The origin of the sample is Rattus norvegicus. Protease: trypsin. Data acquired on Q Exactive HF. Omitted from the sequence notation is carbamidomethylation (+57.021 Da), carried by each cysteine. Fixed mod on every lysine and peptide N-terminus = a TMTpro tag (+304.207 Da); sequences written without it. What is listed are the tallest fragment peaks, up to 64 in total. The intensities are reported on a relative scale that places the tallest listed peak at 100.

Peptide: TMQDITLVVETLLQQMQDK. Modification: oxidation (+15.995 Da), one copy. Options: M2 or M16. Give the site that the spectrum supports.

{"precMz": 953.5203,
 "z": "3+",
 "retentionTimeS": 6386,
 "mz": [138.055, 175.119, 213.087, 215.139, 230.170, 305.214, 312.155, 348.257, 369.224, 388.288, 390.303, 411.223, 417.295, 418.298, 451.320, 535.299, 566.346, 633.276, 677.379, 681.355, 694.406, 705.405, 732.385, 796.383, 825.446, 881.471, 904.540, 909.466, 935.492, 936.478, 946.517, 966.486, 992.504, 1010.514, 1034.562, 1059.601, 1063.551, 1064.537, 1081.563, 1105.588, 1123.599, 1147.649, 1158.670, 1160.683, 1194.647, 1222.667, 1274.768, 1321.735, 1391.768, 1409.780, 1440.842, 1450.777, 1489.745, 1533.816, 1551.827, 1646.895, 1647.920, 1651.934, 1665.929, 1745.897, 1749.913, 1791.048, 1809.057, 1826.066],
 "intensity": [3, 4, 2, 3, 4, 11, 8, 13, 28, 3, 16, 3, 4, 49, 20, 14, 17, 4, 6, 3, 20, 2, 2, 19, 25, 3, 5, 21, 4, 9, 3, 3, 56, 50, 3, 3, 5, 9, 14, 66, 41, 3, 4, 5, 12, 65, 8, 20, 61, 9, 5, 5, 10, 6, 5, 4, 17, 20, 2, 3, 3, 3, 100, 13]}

M2 fits b6 at 1010.514, b7 at 1123.599 and b8 at 1222.667; the alternative, M16, fails to. Assigned site M2: TM[+15.9949]QDITLVVETLLQQMQDK.

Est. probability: 0.99
Identified fragments: 1105.588 b7-H2O, 1222.667 b8, 992.504 b6-H2O, 1010.514 b6, 1123.599 b7, 825.446 y4, 909.466 b5, 451.320 y1, 694.406 y3, 1321.735 b9, 796.383 b4, 566.346 y2, 1081.563 y6, 1194.647 y7, 305.214 intact tag, 1064.537 y6-NH3, 936.478 y5-NH3, 1533.816 b11-H2O, 677.379 y3-NH3, 1450.777 b10, 1551.827 b11, 1063.551 y6-H2O, 1158.670 b8-CH4SO, 1646.895 b12-H2O, 935.492 y5-H2O, 881.471 a5, 1059.601 b7-CH4SO, 215.139 internal IT, 681.355 b3, 946.517 b6-CH4SO, 732.385 b4-CH4SO